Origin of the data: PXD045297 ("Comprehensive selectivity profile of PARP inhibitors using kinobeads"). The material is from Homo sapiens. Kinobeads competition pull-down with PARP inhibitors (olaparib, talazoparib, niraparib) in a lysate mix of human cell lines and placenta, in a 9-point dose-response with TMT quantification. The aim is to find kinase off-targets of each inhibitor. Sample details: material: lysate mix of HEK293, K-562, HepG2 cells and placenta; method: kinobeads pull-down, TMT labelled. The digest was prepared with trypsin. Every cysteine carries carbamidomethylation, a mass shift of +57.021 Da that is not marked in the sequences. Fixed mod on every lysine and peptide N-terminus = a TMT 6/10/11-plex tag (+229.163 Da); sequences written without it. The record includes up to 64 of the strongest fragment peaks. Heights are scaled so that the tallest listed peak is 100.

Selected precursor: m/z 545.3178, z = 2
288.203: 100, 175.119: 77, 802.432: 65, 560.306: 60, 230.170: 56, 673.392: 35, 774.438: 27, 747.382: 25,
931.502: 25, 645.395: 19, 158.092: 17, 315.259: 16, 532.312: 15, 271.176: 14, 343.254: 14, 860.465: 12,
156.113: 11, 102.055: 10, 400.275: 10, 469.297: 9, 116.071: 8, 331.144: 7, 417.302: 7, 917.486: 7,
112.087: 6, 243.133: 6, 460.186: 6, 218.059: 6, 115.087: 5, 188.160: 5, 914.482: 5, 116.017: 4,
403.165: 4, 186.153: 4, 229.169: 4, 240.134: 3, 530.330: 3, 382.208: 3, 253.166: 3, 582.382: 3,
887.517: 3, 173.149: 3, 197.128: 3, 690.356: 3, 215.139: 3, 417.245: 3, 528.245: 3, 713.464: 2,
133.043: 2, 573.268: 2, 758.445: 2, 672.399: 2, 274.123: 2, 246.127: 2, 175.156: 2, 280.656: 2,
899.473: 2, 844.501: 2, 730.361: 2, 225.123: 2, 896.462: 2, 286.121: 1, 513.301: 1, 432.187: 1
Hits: {"LGCLEIR": 0.50, "LGCLELR": 0.50}
Measured neutral mass: 1088.621 Da
Interpreted peaks, assuming the first: 175.119 y(1), 288.203 y(2), 417.245 y(3), 530.330 y(4), 690.356 y(5), 747.382 y(6), 343.254 b(1), 400.275 b(2), 560.306 b(3), 673.392 b(4), 802.432 b(5), 158.092 y(1)-NH3, 271.176 y(2)-NH3, 513.301 y(4)-NH3, 730.361 y(6)-NH3, 315.259 a(1), 532.312 a(3), 645.395 a(4), 774.438 a(5), 215.139 int LE-CO, 218.059 int GC, 225.123 int LE-H2O, 243.133 int LE, 246.127 int CL-CO, 274.123 int CL, 331.144 int GCL, 403.165 int CLE, 460.186 int GCLE, 102.055 immonium E, 112.087 immonium R-NH3, 133.043 immonium C(cam), 230.170 whole tag